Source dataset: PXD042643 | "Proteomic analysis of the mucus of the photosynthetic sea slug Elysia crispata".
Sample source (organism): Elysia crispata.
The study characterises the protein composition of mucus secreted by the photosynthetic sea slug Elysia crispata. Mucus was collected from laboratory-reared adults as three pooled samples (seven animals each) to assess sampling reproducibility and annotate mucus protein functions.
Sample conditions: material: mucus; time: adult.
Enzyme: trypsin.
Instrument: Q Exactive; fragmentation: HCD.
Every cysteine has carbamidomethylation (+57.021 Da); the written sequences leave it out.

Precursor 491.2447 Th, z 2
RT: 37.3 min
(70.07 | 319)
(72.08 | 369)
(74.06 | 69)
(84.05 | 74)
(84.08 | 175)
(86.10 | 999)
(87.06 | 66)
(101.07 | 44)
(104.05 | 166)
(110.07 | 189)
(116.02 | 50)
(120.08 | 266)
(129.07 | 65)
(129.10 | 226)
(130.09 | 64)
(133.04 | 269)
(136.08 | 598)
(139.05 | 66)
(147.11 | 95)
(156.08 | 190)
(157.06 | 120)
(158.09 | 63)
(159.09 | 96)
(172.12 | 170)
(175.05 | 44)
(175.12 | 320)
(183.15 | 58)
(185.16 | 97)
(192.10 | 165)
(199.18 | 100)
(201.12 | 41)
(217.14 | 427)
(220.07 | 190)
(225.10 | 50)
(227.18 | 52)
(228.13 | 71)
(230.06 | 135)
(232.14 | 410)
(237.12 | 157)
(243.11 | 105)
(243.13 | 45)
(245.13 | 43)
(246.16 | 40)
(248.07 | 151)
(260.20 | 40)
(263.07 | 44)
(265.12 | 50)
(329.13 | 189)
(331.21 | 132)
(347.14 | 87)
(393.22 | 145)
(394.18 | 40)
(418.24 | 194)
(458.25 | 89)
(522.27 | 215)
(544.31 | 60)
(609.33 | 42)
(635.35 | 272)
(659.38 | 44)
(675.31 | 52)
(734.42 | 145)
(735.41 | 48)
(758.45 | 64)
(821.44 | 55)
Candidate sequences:
#1 CSVLEFAR (confidence 0.70)
#2 CSVIEFAR (confidence 0.30)
Observed mass: 980.475 Da
Fragment matches, taking the likeliest candidate:
imm(V): 72.08
imm(E-H2O): 84.05
imm(L/I): 86.10
imm(F): 120.08
a1: 133.04
y1-NH3: 158.09
y1: 175.12
a2: 220.07
b2-H2O: 230.06
internal-LE: 243.13
y2: 246.16
b2: 248.07
b3-H2O: 329.13
b3: 347.14
y3: 393.22
y4: 522.27
y5: 635.35
y6: 734.42
y7: 821.44